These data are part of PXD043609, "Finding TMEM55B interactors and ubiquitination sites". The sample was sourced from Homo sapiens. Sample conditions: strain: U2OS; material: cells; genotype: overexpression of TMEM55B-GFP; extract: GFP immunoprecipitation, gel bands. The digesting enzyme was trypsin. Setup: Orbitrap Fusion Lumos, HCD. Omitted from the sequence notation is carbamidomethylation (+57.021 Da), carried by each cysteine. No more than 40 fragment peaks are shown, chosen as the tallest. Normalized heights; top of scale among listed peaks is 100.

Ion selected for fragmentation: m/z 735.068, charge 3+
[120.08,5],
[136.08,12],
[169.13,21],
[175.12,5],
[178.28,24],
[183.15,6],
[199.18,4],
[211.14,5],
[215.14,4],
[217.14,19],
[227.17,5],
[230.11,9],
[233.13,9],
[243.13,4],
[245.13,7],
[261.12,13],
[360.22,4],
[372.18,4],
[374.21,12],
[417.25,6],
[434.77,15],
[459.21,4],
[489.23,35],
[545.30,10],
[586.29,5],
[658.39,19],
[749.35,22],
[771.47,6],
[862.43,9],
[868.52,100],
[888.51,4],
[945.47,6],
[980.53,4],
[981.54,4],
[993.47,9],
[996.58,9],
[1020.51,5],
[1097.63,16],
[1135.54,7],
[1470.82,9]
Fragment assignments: y1 = 175.12, y3 = 417.25, y4 = 545.30, y5 = 658.39, y6 = 771.47, y7 = 868.52, y7²⁺ = 434.77, y8 = 996.58, y9 = 1097.63, y12 = 1470.82, b2 = 245.13, b8 = 993.47, a2 = 217.14, PI-CO internal = 183.15, II-CO internal = 199.18, PI internal = 211.14, IT internal = 215.14, II internal = 227.17, TQ internal = 230.11, PY-CO internal = 233.13, IE internal = 243.13, PY internal = 261.12, PYL internal = 374.21, PYLD internal = 489.23, PYLDP internal = 586.29, PYLDPY internal = 749.35, imm. Y = 136.08
Putative IDs:
- LMPYLDPYITQPIIQIER (0.99)
Elemental formula: C103H163N23O28S; Monoisotopic mass: 2202.1759 Da; Bond coverage: 11 of 17; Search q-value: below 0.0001; Organism: Homo sapiens; Precursor neutral mass: 2202.182 Da; Order taken from the database: L1-M2, P3-D6, P7-Y8, I16-E17